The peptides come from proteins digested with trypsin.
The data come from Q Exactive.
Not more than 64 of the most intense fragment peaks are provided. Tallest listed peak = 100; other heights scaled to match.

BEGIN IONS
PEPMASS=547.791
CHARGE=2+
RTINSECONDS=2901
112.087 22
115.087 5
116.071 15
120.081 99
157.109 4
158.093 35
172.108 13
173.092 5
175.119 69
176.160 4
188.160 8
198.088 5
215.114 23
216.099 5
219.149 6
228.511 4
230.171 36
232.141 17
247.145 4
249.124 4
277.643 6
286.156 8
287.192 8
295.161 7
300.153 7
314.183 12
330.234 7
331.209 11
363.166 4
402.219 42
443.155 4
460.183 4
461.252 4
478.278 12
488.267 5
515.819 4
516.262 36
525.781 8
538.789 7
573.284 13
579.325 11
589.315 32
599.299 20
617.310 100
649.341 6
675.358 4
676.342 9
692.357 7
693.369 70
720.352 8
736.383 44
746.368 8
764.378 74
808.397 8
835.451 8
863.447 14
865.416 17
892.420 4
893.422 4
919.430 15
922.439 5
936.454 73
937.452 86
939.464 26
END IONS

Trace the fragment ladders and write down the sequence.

Precursor m/z = 547.791, charge = 2+, neutral mass = 1093.567 Da.

Starting from water plus a proton (19.018), the y series reads from the C-terminus:
y1 175.119: +156.101 = R
y2 232.141: +57.022 = G
y3 331.209: +99.068 = V
y4 478.278: +147.069 = F
y5 579.325: +101.047 = T
y6 693.369: +114.044 = N
y7 808.397: +115.028 = D
From the end of the y ladder to the whole peptide (MH+): 286.18 = G with the terminal +229.16

Series: b; read from: N-terminus; start: a proton (1.007):
b1 287.192: +286.185 = G with the terminal +229.16
b2 402.219: +115.027 = D
b3 516.262: +114.043 = N
b4 617.310: +101.048 = T
b5 764.378: +147.068 = F
b6 863.447: +99.069 = V
MH+ minus water minus the last b ion: 213.12 = possibly G + R, or N + V (order not shown)

Matched peptide: (tmt)-GDNTFVGR. Calculated mass: 1093.572 Da.

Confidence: 99%
Fragment annotation: 175.119: y1 +R | 232.141: y2 +G | 331.209: y3 +V | 478.278: y4 +F | 579.325: y5 +T | 693.369: y6 +N | 808.397: y7 +D | 287.192: b1 +(tmt)-G | 402.219: b2 +D | 516.262: b3 +N | 617.310: b4 +T | 764.378: b5 +F | 863.447: b6 +V | 157.109: y1-H2O | 158.093: y1-NH3 | 215.114: y2-NH3 | 314.183: y3-NH3 | 461.252: y4-NH3 | 675.358: y6-H2O | 676.342: y6-NH3 | 599.299: b4-H2O | 746.368: b5-H2O | 488.267: a3 | 589.315: a4 | 736.383: a5 | 835.451: a6 | 538.789: prec-H2O²⁺ | 198.088: int(NT-H2O) | 216.099: int(NT) | 219.149: int(FV-CO) | 247.145: int(FV) | 249.124: int(TF) | 363.166: int(NTF) | 112.087: imm. R-NH3 | 120.081: imm. F | 230.171: tag ion